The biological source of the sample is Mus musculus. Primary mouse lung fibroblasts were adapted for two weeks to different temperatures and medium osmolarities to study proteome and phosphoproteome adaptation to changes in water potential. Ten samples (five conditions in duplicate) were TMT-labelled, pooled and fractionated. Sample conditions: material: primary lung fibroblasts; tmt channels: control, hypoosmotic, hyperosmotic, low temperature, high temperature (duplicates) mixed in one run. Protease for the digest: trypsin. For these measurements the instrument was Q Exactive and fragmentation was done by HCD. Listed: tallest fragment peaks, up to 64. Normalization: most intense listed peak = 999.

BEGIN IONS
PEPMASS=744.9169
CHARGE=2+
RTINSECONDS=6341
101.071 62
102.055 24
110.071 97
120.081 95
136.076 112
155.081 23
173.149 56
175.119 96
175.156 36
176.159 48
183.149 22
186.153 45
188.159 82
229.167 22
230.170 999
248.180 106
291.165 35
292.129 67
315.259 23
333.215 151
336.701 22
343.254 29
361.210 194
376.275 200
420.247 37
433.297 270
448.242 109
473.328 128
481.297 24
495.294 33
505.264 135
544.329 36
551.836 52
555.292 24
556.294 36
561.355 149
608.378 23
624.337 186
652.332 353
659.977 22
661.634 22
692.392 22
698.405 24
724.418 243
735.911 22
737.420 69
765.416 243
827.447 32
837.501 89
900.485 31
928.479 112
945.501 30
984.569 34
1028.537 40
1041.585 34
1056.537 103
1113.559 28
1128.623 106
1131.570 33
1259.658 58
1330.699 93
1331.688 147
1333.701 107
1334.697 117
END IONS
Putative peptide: [TMT6plex]-MSGFIYQGK[TMT6plex], 99%
PTMs: a TMT 6/10/11-plex tag on the N-terminus and a TMT 6/10/11-plex tag on K9
Monoisotopic mass: 1487.8212 Da
Precursor error: -1.3 ppm
Explained intensity: 71%
Bonds covered: 8 of 8
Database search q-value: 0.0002
Protein: Rho guanine nucleotide exchange factor 7 (Arhgef7, Q9ES28)
Organism: Mus musculus
Annotation:
101.071	imm(Q)
120.081	imm(F)
136.076	imm(Y)
230.170	tag ion
292.129	int YQ
333.215	a1
361.210	b1
376.275	y1
420.247	a2
433.297	y2
448.242	b2
505.264	b3
544.329	y3-NH3
561.355	y3
624.337	a4
652.332	b4
724.418	y4
735.911	prec-H2O^2+
737.420	a5
765.416	b5
837.501	y5
900.485	a6
928.479	b6
984.569	y6
1028.537	a7
1041.585	y7
1056.537	b7
1113.559	b8
1128.623	y8